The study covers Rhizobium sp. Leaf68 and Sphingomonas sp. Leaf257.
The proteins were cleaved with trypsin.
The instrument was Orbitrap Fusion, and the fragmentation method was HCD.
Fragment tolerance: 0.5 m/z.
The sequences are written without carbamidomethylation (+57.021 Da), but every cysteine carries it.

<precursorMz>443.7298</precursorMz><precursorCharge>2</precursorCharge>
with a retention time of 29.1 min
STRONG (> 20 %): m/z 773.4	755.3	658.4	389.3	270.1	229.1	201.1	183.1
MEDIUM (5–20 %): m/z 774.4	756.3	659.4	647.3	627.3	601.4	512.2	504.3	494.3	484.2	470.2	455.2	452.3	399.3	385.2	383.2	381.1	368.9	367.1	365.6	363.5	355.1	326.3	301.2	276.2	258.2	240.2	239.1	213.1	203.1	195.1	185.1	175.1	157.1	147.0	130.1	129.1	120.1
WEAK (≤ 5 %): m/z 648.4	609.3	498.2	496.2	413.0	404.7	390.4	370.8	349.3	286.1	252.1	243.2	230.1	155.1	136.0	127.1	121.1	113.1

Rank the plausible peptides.
IDGPDLEK
Confidence: very high

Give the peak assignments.
658.4: y6, 773.4: y7, 201.1: a2, 229.1: b2, 755.3: y7-H2O, 389.3: y3, 276.2: y2, 129.1: y1-H2O, 258.2: a3 or y2-H2O, 147.0: y1, 601.4: y5, 659.4: y6 iso1, 774.4: y7 iso1, 470.2: a5, 504.3: y4, 383.2: b4, 301.2: y5^2+, 498.2: b5, 390.4: y3 iso1, 286.1: b3

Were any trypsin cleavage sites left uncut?
Count: 0.

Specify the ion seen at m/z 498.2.
That's b5 at m/z 498.2, in other words the first 5 residues (IDGPD), charge 1+.

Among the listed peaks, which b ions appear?
b2, b3, b4 and b5.

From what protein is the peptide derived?
Alkaline phosphatase D family protein (N4G62_11115, A0ABU5LRN7, Sphingomonas sanguinis), residues 374 to 381 (shared; other genes: 4).